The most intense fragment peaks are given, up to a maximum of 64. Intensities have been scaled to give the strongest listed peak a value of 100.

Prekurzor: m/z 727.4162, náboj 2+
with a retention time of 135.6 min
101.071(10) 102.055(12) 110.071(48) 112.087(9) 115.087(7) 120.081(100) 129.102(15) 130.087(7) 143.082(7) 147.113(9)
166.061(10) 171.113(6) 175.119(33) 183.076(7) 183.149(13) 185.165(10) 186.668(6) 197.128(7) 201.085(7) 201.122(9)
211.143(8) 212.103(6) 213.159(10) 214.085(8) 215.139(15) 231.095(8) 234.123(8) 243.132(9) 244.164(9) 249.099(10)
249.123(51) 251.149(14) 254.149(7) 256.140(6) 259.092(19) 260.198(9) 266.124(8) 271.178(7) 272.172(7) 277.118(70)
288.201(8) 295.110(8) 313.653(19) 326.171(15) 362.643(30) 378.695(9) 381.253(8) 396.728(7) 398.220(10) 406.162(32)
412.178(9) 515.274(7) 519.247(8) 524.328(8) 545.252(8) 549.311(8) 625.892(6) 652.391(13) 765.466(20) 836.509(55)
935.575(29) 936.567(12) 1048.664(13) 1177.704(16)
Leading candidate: FEELVALQHVLR (very strong, 99%)
Share of listed intensity explained: 64%; Bond coverage: 9 of 11; Residues the ladder does not order: F1-E2, H9-V10
Fragment ions:
175.119 → y1
288.201 → y2
524.328 → y4
652.391 → y5
765.466 → y6
836.509 → y7
935.575 → y8
1048.664 → y9
1177.704 → y10
277.118 → b2
406.162 → b3
519.247 → b4
271.178 → y2-NH3
249.123 → a2
171.113 → internal-VA
185.165 → internal-LV-CO
213.159 → internal-LV
215.139 → internal-EL-CO
231.095 → internal-EE-CO
243.132 → internal-EL
259.092 → internal-EE
266.124 → internal-QH
101.071 → immonium Q
102.055 → immonium E
110.071 → immonium H
112.087 → immonium R-NH3
120.081 → immonium F

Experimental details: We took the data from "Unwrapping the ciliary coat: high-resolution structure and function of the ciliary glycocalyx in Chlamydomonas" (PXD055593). In terms of species, the sample is from Chlamydomonas reinhardtii. The study characterises the ciliary glycocalyx of Chlamydomonas reinhardtii, whose main component is the mucin-like glycoprotein FMG1B, using cryo-EM, cryo-ET and proteomics, and compares wild type with fmg1b and fmg1a-fmg1b mutants. The runs deposited here are in-source CID LC-MS/MS analyses of isolated cilia from the wild-type strain, used to identify N-glycosites of FMG1B. Sample details: strain: M32; genotype: wild type; material: isolated cilia. Enzymatic digestion was performed using trypsin. Precursors were fragmented using HCD; instrument: Q Exactive HF.